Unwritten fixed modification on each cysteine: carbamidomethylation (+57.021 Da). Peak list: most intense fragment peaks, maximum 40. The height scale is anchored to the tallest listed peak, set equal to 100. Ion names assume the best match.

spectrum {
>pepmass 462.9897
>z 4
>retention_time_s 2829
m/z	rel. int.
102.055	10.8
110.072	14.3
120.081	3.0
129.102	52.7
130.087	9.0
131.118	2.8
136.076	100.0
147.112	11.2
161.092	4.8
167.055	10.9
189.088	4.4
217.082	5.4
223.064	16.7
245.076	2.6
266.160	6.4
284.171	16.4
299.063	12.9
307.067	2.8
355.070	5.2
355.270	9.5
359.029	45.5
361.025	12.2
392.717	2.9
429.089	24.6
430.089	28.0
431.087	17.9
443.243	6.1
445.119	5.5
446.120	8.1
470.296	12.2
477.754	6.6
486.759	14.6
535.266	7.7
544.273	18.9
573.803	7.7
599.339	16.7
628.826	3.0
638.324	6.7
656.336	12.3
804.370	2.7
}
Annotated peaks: 102.055 immonium E, 110.072 immonium H, 129.102 y1-H2O+, 130.087 y1-NH3+, 136.076 immonium Y, 147.112 y1+, 161.092 ST-CO internal, 189.088 ST internal, 217.082 DE-CO internal, 245.076 DE internal, 266.160 y2-H2O+, 284.171 y2+, 355.270 b3+, 392.717 y7++, 443.243 y8++, 470.296 b4+, 477.754 y9-H2O++, 486.759 y9++, 535.266 y10-H2O++, 544.273 y10++, 599.339 b5+, 638.324 y6-H2O+, 656.336 y6+
Top hit: KLIDEYDSTKSGLDHK - 99%
Modified residues: none | Error: +1.7 ppm | Matched intensity: 63% | From protein: Secretogranin-3 (Scg3, P47867)

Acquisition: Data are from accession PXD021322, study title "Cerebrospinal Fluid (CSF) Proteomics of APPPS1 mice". The sample was taken from Mus musculus. The study explores proteome changes in the cerebrospinal fluid of APPPS1 transgenic mice, a model of β-amyloidosis, across age and disease. The aim is to relate cerebrospinal fluid protein changes to disease-state microglia signatures. Proteolysis: trypsin. The measurements used Q Exactive as the mass spectrometer and HCD for fragmentation.